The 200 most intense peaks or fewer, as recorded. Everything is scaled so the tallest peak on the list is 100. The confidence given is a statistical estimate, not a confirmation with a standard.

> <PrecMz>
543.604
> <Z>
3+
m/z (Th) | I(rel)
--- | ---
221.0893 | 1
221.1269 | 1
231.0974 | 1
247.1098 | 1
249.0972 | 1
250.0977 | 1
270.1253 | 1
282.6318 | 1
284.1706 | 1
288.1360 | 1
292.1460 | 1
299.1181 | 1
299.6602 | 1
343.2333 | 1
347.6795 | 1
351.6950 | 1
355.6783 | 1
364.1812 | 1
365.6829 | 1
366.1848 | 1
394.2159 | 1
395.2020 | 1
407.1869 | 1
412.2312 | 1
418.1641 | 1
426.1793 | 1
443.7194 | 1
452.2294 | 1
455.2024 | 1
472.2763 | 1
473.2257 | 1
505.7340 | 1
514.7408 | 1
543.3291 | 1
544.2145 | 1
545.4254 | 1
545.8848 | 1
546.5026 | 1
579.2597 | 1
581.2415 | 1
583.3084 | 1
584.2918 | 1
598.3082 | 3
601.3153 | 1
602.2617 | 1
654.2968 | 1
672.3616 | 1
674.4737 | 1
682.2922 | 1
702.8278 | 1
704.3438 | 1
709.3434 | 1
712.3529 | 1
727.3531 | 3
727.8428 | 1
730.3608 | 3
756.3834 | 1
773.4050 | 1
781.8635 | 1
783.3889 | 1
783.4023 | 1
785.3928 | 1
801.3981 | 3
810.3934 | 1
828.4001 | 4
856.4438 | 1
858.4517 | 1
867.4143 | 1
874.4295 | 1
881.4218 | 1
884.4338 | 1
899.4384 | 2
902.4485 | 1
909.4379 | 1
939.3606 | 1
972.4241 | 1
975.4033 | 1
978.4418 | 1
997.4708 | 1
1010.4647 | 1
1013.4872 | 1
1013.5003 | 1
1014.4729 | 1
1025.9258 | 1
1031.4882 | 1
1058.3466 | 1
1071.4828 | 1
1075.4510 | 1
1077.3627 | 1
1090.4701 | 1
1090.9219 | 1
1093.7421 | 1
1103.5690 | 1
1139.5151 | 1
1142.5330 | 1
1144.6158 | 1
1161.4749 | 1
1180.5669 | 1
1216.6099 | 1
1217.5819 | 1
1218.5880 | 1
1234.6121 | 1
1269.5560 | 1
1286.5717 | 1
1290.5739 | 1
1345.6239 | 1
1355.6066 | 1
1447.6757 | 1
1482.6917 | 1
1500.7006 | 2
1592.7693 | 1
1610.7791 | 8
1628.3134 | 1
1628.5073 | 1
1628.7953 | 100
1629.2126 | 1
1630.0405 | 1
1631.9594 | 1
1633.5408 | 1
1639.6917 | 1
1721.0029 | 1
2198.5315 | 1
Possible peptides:
- KK[hydroxyisobutyryl]EEEATEWQHK: low, 60%
- K[hydroxyisobutyryl]KEEEATEWQHK: very low, 25%
Too few site-determining ions to place the modification firmly.
From protein: Radixin (Rdx, P26043) | Species: Mus musculus | Neutral mass: 1627.790 Da
Peak assignments, assuming the first:
1628.80 p
828.40 y6
727.35 y5
801.40 b6
598.31 y4
730.36 b5
1500.70 y11
899.44 y7
1482.69 b11
1031.49 b8
601.32 b4
884.43 b7-H2O
902.45 b7
1013.49 b8-H2O
709.34 y5-H2O
1286.57 y10
712.35 b5-H2O
412.23 y3
395.20 y3-NH3
810.39 y6-H2O
299.66 y4++
579.26 y9++
583.31 b4-H2O
472.28 b3
584.29 b4-NH3
284.17 y2
364.18 y5++
343.23 b2
773.41 a6
514.74 y8++
783.39 b6-H2O
1139.52 y9-H2O
881.42 y7-H2O
505.73 y8-H2O++
365.68 b5++
1010.46 y8-H2O
1345.62 b10

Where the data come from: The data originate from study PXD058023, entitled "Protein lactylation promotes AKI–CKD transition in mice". The sample was obtained from Mus musculus. Recorded for this sample: material: kidney. Proteolysis was carried out with trypsin. Instrument of acquisition: timsTOF Pro. Processing: isotope clusters collapsed and converted to charge 1; other peaks left as measured.